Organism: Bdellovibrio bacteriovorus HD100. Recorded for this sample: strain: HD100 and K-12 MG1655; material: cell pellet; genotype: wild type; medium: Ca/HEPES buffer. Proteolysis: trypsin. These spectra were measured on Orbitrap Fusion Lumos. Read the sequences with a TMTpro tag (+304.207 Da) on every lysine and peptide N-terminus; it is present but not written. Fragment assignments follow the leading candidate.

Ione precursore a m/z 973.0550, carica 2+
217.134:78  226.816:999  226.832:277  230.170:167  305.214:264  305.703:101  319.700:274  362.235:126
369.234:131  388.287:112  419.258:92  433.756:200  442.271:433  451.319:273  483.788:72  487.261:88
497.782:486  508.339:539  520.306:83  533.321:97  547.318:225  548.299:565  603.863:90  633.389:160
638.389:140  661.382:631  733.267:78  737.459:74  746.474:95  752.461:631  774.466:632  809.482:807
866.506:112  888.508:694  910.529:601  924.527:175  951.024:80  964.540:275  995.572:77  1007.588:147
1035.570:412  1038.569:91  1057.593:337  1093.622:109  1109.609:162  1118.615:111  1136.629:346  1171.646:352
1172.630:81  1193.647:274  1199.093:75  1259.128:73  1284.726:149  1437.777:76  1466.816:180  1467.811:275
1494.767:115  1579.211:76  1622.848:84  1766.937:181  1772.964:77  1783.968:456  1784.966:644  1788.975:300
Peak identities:
451.319  y1
508.339  y2
752.461  y4
809.482  y5
910.529  y6
1057.593  y7
1171.646  y8
1284.726  y9
362.235  b1
419.258  b2
548.299  b3
661.382  b4
774.466  b5
888.508  b6
1035.570  b7
1136.629  b8
1193.647  b9
1437.777  b11
1118.615  b8-H2O
520.306  a3
633.389  a4
746.474  a5
1007.588  a7
964.540  p-NH3²⁺
305.214  intact tag
Assignment: GGELLNFTGPFGK (65%); else GGELINFTGPFGK (35%)
Leucine and isoleucine cannot be told apart here.